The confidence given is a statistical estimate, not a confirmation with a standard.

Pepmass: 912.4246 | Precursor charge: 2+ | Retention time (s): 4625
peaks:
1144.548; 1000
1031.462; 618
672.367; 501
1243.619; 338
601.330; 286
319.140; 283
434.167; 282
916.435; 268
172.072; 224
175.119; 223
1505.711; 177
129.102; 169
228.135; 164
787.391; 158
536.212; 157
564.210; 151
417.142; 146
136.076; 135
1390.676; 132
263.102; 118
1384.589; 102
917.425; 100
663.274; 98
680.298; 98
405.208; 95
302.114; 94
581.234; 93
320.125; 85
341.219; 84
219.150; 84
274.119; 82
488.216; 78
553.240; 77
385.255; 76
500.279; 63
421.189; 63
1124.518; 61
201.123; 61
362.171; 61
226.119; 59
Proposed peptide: NGFDFVIDEDAPVTER
Match confidence: near certain
Other possibilities: none
Formula: C80H118N20O29
Calculated mass: 1822.8374 Da
Mass error: -1.5 ppm
Share of listed intensity explained: 79%
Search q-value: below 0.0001
Species: Mus musculus
Neutral mass: 1822.835 Da
Peak assignments: b2 = 172.072; y1 = 175.119; internal VT = 201.123; internal FD = 263.102; b3-NH3 = 302.114; b3 = 319.140; internal GFD = 320.125; internal DFV = 362.171; y3 = 405.208; b4-NH3 = 417.142; b4 = 434.167; a5 = 553.240; b5-NH3 = 564.210; b5 = 581.234; y5 = 601.330; b6-NH3 = 663.274; y6 = 672.367; b6 = 680.298; y7 = 787.391; y8 = 916.435; y9 = 1031.462; y10 = 1144.548; y11 = 1243.619; y12 = 1390.676; y13 = 1505.711

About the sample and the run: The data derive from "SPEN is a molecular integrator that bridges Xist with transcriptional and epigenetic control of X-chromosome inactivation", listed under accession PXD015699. The sample was taken from Mus musculus. Recorded for this sample: material: nuclear extract; extract: GFP-trap immunoprecipitate. Protease for the digest: trypsin. Note that the data were acquired on Q Exactive HF-X with HCD fragmentation.